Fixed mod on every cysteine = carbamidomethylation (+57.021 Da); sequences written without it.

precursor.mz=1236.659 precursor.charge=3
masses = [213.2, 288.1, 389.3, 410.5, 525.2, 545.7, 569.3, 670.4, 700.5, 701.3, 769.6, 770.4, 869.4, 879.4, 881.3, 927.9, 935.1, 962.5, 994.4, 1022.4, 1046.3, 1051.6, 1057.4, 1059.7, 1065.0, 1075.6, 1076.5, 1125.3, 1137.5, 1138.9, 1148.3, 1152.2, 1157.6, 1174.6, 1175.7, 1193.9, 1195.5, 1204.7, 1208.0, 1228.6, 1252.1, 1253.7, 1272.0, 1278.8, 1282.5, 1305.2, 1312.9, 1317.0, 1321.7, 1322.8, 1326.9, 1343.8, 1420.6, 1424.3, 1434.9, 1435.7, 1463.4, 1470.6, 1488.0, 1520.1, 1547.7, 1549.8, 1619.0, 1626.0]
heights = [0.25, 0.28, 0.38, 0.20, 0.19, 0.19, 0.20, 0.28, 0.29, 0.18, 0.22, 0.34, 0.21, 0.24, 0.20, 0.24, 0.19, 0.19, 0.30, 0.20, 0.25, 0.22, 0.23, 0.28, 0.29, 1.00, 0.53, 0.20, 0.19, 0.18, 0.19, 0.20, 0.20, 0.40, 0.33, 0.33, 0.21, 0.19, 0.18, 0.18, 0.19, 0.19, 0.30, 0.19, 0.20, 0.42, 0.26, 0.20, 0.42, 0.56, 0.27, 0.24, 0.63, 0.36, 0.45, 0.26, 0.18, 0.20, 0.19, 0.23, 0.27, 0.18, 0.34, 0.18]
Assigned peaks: {"1075.6": "y13+", "1420.6": "y29++", "1076.5": "y13+ isotope", "1434.9": "y16+", "1321.7": "y15+", "1174.6": "y14+", "389.3": "y5+", "1619.0": "y18+", "1193.9": "b22++", "1175.7": "y14+ isotope", "700.5": "y8-H2O+", "670.4": "b6+", "1435.7": "y16+ isotope", "213.2": "b2+", "769.6": "b7+", "569.3": "b5+", "1317.0": "b24++", "1157.6": "y14-NH3+", "1137.5": "b21++", "1253.7": "y26++"}
Ranked matches:
* DPLNETVVGLYQKSAMKTLALLFVGATGAEAEAGGGK at M+1 (65%)
* DPLNETVVGLYQ[Deamidated]KSAMKTLALLFVGATGAEAEAGGGK (10%)
The 1 Da shift has two readings: isotope or deamidation.
Neutral mass: 3706.955 Da (M+1 peak)

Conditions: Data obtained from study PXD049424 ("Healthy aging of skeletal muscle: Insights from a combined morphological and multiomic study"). The sample was sourced from Homo sapiens. Label-free proteomic profiling of healthy human skeletal muscle biopsies from two groups, to describe molecular differences in muscle under physiological conditions. The proteomes of the two groups were compared as part of a combined morphological, transcriptomic and proteomic study. Sample details: material: skeletal muscle biopsy; clinical group: healthy (no neuromuscular disorder); extract: whole tissue protein lysate, tryptic digest. Cleaved with trypsin. For these measurements the instrument was Orbitrap Fusion Lumos and fragmentation was done by HCD. Low-resolution MS/MS; allow 0.5 m/z on fragment masses.